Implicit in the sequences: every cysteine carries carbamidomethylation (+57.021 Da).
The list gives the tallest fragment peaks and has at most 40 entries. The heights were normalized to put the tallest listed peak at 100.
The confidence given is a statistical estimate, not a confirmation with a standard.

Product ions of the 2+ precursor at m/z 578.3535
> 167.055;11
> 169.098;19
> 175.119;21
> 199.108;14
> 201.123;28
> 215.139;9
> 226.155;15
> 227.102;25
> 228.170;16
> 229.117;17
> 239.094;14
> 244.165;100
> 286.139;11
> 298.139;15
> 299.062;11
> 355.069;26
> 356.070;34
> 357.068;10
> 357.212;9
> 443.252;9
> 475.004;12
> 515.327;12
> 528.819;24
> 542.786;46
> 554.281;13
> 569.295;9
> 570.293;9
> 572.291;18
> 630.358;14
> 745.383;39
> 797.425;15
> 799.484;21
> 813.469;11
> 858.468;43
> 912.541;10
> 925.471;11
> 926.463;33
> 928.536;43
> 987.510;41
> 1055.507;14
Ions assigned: {"226.16": "y2-H2O", "228.17": "b2", "244.17": "y2", "357.21": "b3", "443.25": "internal TLDL", "528.82": "y9^2", "799.48": "y7", "912.54": "b8", "928.54": "y8"}
Candidate: VKETLDLIPK
ID confidence: probable
Chemical formula: C53H94N12O16; Calculated mass: 1154.6911 Da; Matched intensity: 29%; Backbone bonds with an ion: 4 of 9; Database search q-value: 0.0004; Protein: Uncharacterized protein aq_1476 (aq_1476, O67453); Residues: 28-37; Taxon: Aquifex aeolicus; Neutral mass: 1154.692 Da

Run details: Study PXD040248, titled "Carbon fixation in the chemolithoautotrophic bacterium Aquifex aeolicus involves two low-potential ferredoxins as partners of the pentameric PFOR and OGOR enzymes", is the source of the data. The specimen is from Aquifex aeolicus. Recorded for this sample: strain: VF5; material: cells; medium: SME mineral medium with thiosulfate under H2/CO2; time: late exponential phase; extract: total protein extract (5% SDS), S-Trap digestion. Protein cleavage by trypsin. Measured on Q Exactive (HCD).